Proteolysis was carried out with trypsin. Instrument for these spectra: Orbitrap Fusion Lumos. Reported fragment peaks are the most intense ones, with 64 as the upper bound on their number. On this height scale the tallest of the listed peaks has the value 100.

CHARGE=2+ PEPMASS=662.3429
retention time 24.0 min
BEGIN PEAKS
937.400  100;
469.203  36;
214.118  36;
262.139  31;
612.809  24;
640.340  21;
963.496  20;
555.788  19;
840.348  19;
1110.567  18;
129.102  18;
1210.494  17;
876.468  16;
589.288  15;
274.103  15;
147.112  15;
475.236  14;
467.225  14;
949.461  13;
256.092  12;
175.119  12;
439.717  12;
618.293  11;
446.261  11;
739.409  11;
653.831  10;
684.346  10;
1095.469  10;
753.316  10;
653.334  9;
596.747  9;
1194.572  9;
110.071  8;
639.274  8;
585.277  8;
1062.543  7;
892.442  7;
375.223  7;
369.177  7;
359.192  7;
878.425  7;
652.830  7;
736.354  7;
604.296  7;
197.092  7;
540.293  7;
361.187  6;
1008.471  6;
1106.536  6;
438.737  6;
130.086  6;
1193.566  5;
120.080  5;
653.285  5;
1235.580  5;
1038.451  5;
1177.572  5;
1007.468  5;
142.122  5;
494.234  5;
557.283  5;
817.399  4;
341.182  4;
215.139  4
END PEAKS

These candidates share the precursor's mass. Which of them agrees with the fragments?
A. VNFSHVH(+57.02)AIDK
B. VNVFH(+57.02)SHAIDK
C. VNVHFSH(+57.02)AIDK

A.

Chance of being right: 0.90
Marked peaks:
147.112,y(1)
262.139,y(2)
375.223,y(3)
446.261,y(4)
640.340,y(5)
739.409,y(6)
876.468,y(7)
438.737,y(7)++
963.496,y(8)
1110.567,y(9)
555.788,y(9)++
612.809,y(10)++
214.118,b(2)
361.187,b(3)
585.277,b(5)
684.346,b(6)
878.425,b(7)
439.717,b(7)++
949.461,b(8)
475.236,b(8)++
1062.543,b(9)
1177.572,b(10)
589.288,b(10)++
129.102,y(1)-H2O
130.086,y(1)-NH3
604.296,y(10)-NH3++
197.092,b(2)-NH3
557.283,a(5)
653.334,parent-H2O++
653.831,parent-NH3++
494.234,int. H(+57.02)AID
110.071,H immonium
120.080,F immonium